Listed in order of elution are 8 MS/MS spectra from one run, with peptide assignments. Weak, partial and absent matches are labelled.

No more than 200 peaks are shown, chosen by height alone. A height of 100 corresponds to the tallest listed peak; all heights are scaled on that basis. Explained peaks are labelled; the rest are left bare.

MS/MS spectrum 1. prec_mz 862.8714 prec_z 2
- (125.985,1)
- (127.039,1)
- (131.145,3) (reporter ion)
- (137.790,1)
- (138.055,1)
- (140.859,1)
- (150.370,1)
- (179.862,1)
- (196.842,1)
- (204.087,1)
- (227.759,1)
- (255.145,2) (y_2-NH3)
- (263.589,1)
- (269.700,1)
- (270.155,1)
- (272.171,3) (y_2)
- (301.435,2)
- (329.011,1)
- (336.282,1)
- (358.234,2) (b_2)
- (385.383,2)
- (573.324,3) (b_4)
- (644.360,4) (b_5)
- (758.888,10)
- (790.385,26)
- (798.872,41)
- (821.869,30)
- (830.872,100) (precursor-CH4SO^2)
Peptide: (tmt)-GASQAGM(ox)TGY(ph)GM(ox)PR
Probability correct: 0.70
Competing matches: (tmt)-GASQAGM(ox)T(ph)GYGM(ox)PR, probability 0.20

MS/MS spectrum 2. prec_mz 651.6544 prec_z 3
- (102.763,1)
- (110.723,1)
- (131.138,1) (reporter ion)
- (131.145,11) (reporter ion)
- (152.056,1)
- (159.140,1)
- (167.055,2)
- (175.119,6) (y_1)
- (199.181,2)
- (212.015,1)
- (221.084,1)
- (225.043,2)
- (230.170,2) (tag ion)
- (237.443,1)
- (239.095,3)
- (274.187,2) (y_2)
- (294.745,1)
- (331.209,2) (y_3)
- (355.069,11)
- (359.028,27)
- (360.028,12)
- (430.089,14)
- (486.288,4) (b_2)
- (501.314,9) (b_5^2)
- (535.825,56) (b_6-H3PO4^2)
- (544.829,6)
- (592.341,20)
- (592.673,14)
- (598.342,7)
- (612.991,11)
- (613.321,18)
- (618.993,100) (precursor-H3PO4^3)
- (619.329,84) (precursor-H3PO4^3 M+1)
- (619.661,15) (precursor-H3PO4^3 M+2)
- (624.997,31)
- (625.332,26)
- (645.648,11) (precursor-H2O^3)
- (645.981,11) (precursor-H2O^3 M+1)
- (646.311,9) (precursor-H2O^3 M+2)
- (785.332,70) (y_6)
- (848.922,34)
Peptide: (tmt)-QQASK(tmt)S(ph)PY(ph)NGVR
Probability correct: 0.98
Competing matches: none found
Modified residues: a TMT 6/10/11-plex tag on the N-terminus, a TMT 6/10/11-plex tag on K5, phosphorylation on S6 and phosphorylation on Y8
Chemical formula: C72[13C]8H133N21[15N]2O29P2
Error: +4.6 ppm
Protein's organism: Homo sapiens
Stretches of unproven order: Q1-Q2, A3-K5, P7-N9

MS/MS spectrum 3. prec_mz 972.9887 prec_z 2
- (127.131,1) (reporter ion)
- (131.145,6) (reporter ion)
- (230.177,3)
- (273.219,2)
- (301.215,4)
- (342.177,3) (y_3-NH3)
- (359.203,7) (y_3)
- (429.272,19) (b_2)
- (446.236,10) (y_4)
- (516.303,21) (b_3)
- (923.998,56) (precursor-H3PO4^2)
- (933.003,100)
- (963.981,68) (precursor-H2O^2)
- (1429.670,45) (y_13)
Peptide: (tmt)-AQSPSY(ph)VISTGVSPSR
Probability correct: 0.85
Competing matches: none found
Modified residues: a TMT 6/10/11-plex tag on the N-terminus and phosphorylation on Y6
Chemical formula: C78[13C]4H135N21[15N]O30P
Error: +3.7 ppm
Protein's organism: Homo sapiens
Stretches of unproven order: A1-Q2, P4-V12, P14-R16

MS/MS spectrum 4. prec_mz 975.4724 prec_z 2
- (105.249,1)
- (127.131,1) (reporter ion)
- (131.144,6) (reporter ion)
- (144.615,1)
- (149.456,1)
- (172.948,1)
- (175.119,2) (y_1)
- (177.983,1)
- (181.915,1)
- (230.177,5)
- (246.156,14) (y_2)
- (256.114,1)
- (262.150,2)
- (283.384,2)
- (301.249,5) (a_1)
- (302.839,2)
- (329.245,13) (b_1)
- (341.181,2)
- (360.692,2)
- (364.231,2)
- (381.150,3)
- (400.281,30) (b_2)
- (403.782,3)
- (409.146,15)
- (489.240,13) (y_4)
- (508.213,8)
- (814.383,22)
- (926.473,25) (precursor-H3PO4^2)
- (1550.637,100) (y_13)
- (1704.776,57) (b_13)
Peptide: (tmt)-VAPGY(ph)YTLTADQDAR
Probability correct: 0.50
Competing matches: (tmt)-VAPGYY(ph)TLTADQDAR, probability 0.40
Protein's organism: Homo sapiens

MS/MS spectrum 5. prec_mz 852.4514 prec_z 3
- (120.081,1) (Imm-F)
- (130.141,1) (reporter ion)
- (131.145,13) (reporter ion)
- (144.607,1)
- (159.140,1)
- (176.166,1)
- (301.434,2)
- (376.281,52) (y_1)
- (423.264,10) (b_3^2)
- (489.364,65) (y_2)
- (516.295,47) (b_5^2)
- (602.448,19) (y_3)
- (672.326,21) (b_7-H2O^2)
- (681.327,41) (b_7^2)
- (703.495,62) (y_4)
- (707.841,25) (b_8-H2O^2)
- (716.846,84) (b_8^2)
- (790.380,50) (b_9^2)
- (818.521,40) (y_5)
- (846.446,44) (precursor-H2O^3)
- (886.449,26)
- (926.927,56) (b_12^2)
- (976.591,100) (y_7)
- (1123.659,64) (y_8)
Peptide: (tmt)-K(tmt)EEADY(ph)SAFGTDTLIK(tmt)
Probability correct: 0.99
Competing matches: none found
Modified residues: a TMT 6/10/11-plex tag on the N-terminus, a TMT 6/10/11-plex tag on K1, phosphorylation on Y6 and a TMT 6/10/11-plex tag on K16
Chemical formula: C103[13C]12H183N21[15N]3O38P
Error: +5.8 ppm
Protein's organism: Homo sapiens
Stretches of unproven order: K1-E3, A4-D5, Y6-S7, G10-T11

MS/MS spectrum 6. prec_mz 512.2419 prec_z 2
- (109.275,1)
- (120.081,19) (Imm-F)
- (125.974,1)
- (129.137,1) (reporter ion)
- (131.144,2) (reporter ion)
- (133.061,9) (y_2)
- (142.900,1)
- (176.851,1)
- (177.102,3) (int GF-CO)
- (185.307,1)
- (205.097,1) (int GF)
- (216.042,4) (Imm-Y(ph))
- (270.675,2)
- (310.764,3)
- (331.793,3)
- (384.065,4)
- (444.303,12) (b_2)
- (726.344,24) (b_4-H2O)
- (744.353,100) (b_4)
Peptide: (tmt)-TLY(ph)GFGG
Probability correct: 0.85
Competing matches: none found
Modified residues: a TMT 6/10/11-plex tag on the N-terminus and phosphorylation on Y3
Chemical formula: C42[13C]4H68N8[15N]O15P
Error: +1.5 ppm
Protein's organism: Homo sapiens
Stretches of unproven order: T1-L2, Y3-G4

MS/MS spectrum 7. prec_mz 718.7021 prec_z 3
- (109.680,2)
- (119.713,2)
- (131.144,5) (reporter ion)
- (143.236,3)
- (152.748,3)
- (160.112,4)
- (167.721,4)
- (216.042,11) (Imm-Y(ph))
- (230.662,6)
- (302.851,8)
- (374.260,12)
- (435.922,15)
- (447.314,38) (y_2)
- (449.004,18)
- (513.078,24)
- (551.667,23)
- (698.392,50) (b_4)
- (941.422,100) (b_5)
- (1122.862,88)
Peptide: (tmt)-EEPIY(ph)IITEYM(ox)AK(tmt)
Probability correct: 0.90
Competing matches: none found
Modified residues: a TMT 6/10/11-plex tag on the N-terminus, phosphorylation on Y5, oxidation on M11 and a TMT 6/10/11-plex tag on K13
Chemical formula: C90[13C]8H155N16[15N]2O31PS
Error: +3.3 ppm
Protein's organism: Homo sapiens
Stretches of unproven order: E1-I4, I6-M11, A12-K13

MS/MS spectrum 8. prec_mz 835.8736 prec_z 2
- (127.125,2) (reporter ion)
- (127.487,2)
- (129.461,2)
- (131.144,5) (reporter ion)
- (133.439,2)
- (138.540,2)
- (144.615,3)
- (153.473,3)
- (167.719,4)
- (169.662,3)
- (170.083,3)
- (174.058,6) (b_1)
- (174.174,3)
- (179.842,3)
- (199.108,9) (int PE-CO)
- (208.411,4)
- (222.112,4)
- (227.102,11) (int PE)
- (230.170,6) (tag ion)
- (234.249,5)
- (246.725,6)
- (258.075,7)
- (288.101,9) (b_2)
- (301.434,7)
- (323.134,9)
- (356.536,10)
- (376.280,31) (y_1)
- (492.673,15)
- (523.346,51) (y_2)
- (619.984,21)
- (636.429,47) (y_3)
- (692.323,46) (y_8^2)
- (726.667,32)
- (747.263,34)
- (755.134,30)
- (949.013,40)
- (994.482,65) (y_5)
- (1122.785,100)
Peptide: (ac)-MNPEYDY(ph)LFK(tmt)
Probability correct: 0.95
Competing matches: none found
Modified residues: acetylation on the N-terminus, phosphorylation on Y7 and a TMT 6/10/11-plex tag on K10
Chemical formula: C72[13C]4H109N13[15N]O24PS
Error: +1.5 ppm
Stretches of unproven order: P3-Y5, D6-Y7

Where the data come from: Taxon: Homo sapiens. The study asks how KRAS G12C mutant lung cancer cell lines adapt their signaling after short-term treatment with the covalent KRAS G12C inhibitor ARS-1620. Phosphotyrosine peptides from untreated and treated cell lines were enriched, TMT-multiplexed and profiled to compare signaling between epithelial and mesenchymal subtypes. The sample: material: KRAS G12C lung cancer cell lines; genotype: KRAS G12C; extract: phosphotyrosine peptide enrichment (anti-pY-1000 and IMAC). The protease here was trypsin. The measurements were made on Q Exactive.